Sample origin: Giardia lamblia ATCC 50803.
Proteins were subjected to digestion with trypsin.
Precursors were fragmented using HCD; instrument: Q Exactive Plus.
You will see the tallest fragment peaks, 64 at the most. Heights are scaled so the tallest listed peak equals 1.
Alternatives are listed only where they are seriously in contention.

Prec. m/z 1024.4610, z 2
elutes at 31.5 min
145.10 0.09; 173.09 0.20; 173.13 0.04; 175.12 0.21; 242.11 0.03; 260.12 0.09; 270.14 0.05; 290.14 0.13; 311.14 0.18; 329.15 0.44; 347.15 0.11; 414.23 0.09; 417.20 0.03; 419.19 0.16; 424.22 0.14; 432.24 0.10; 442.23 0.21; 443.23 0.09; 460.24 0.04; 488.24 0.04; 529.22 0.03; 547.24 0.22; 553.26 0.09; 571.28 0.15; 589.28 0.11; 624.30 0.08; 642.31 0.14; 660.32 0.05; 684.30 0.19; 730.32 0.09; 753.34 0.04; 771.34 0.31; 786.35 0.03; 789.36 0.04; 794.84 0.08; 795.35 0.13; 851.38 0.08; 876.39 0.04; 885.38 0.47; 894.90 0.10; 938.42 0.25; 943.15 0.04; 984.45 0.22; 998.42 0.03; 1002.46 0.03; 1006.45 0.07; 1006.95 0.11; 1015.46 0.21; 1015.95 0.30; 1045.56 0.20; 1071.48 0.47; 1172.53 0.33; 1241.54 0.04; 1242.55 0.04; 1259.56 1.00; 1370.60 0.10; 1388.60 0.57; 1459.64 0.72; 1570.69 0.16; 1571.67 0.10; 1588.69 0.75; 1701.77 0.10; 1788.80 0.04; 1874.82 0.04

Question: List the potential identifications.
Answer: TASSIEAESTSVNSHQEDR (0.99)

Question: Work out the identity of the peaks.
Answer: [(145.10, "a2"), (173.09, "b2"), (175.12, "y1"), (242.11, "b3-H2O"), (260.12, "b3"), (290.14, "y2"), (329.15, "b4-H2O"), (347.15, "b4"), (417.20, "internal-SSIE"), (419.19, "y3"), (432.24, "a5"), (442.23, "b5-H2O"), (460.24, "b5"), (547.24, "y4"), (571.28, "b6-H2O"), (589.28, "b6"), (642.31, "b7-H2O"), (660.32, "b7"), (684.30, "y5"), (730.32, "y13++"), (771.34, "y6"), (789.36, "b8"), (794.84, "y14++"), (795.35, "y14++ M+1"), (851.38, "y15++"), (876.39, "b9"), (885.38, "y7"), (894.90, "y16++"), (938.42, "y17++"), (984.45, "y8"), (1015.46, "precursor-H2O++"), (1015.95, "precursor-NH3++"), (1071.48, "y9"), (1172.53, "y10"), (1241.54, "y11-H2O"), (1242.55, "y11-H2O M+1"), (1259.56, "y11"), (1370.60, "y12-H2O"), (1388.60, "y12"), (1459.64, "y13"), (1570.69, "y14-H2O"), (1571.67, "y14-NH3"), (1588.69, "y14"), (1701.77, "y15"), (1788.80, "y16")]

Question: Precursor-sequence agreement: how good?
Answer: The calculated m/z is 1024.4618, so the error is -0.8 ppm.

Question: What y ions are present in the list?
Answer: y1, y2, y3, y4, y5, y6, y7, y8, y9, y10, y11, y12, y13, y14, y15, y16 and y17.

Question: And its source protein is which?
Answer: Ankyrin repeat protein 1 (GL50803_0017551, A8BPT2, Giardia intestinalis), residues 523 to 541.

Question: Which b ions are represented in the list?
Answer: b2, b3, b4, b5, b6, b7, b8 and b9.